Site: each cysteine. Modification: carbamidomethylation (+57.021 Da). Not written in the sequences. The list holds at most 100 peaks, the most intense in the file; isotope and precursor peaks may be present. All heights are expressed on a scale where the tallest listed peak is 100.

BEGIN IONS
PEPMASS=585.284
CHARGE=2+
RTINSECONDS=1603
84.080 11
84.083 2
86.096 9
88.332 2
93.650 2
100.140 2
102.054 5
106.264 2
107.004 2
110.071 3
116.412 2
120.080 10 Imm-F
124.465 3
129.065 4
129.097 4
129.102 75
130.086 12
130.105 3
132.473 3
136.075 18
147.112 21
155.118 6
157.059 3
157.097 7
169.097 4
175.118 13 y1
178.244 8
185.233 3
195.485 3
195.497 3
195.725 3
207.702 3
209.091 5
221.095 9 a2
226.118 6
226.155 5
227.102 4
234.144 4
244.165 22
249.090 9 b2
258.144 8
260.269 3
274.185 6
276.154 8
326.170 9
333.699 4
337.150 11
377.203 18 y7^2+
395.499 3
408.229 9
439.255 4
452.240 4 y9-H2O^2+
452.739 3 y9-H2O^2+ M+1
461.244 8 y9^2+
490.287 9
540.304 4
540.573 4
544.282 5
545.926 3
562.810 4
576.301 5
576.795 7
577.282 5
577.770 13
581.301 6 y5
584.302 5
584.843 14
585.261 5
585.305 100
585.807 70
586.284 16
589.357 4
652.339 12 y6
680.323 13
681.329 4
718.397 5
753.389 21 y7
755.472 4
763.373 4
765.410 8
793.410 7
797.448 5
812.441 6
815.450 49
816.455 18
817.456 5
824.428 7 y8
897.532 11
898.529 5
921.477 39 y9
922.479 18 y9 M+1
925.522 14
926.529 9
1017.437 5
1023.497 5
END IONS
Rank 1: M[Oxidation]TPATAATSFR
Certainty: near certain
Alternatives: none
Modifications: oxidation on M1 | Elemental formula: C49H80N14O17S | Theoretical neutral mass: 1168.5547 Da | Intensity explained: 19% | Cleavages seen: 6 of 10 | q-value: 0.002 | Neutral mass: 1168.553 Da

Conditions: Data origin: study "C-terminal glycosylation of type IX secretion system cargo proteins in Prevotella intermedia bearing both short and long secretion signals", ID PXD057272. The sample was sourced from Prevotella intermedia ATCC 25611 = DSM 20706. The sample: strain: ATCC 25611; medium: brain-heart infusion and tryptic soy broth with hemin, vitamin K and cysteine; time: 24 h growth. Digest: trypsin. Spectra from Orbitrap Fusion Lumos, fragmentation method HCD.